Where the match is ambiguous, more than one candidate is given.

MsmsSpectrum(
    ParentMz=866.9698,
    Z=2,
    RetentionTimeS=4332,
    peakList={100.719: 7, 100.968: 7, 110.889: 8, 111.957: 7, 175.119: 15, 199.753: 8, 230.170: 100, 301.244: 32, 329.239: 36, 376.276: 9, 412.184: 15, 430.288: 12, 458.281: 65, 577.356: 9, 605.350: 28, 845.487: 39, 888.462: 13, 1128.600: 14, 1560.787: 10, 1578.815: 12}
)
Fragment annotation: {"y1": 175.12, "y8": 845.49, "y11": 1128.60, "b1": 329.24, "b2": 458.28, "b3": 605.35, "b6": 888.46, "a1": 301.24, "a2": 430.29, "a3": 577.36, "int. PADQ": 412.18, "intact tag": 230.17}
Peptide candidates:
1. [+229.1629]-VEFPADQLSALTGR	90%
Modifications: a TMT 6/10/11-plex tag on the N-terminus | Formula: C74[13C]4H126N19[15N]O24 | Monoisotopic mass: 1731.9358 Da | Error: -6.2 ppm | Matched intensity: 85% | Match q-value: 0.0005 | Protein: Malate dehydrogenase (mdh2, Q7T334) | Species: Danio rerio | Measured neutral mass: 1731.925 Da

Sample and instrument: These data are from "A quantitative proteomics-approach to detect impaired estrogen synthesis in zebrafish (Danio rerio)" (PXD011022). The biological source of the sample is Danio rerio. Sample details: material: testis; time: 21 days exposure. Peptides were generated by digestion with trypsin. Tandem mass spectra were obtained on Q Exactive.